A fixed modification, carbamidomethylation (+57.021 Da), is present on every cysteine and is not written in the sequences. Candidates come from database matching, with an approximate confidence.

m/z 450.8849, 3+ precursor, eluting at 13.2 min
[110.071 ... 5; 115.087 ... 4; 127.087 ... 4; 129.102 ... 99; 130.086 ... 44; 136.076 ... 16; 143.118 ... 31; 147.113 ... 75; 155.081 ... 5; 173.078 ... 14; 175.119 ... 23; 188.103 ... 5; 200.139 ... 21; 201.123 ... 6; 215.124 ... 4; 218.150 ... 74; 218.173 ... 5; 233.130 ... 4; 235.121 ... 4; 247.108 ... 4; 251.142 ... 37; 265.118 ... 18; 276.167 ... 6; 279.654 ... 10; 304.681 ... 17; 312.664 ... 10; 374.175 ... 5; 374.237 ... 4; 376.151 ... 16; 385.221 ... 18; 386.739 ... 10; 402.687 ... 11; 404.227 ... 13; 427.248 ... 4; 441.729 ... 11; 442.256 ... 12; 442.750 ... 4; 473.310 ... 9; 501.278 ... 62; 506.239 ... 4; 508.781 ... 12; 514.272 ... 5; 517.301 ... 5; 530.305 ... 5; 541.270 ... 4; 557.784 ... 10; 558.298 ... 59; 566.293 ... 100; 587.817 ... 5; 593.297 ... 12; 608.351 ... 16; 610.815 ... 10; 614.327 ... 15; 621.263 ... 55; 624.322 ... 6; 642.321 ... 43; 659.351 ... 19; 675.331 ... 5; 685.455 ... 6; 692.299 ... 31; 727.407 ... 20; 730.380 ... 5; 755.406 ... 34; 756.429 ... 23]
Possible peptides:
  ARDYDATGPQTR (prob. 99%)
Formula: C55H87N19O21 | Error: +0.4 ppm | Matched intensity: 31% | Cleavages seen: 8 of 11 | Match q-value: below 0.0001 | Source protein: RuvB-like helicase (100122898, A0A7M7H228) | Organism: Nasonia vitripennis | Neutral mass: 1349.633 Da | Order not fixed by the main ion series: A1-Y4
Ion assignments:
175.119 → y1
276.167 → y2
404.227 → y3
501.278 → y4
251.142 → y4++
558.298 → y5
279.654 → y5++
659.351 → y6
730.380 → y7
506.239 → b4
621.263 → b5
692.299 → b6
541.270 → y5-NH3
642.321 → y6-NH3
136.076 → Y immonium

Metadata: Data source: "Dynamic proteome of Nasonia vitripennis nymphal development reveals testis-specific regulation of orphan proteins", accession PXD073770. The sample derives from Nasonia vitripennis. Cleavage enzyme: trypsin. Source instrument: Q Exactive HF.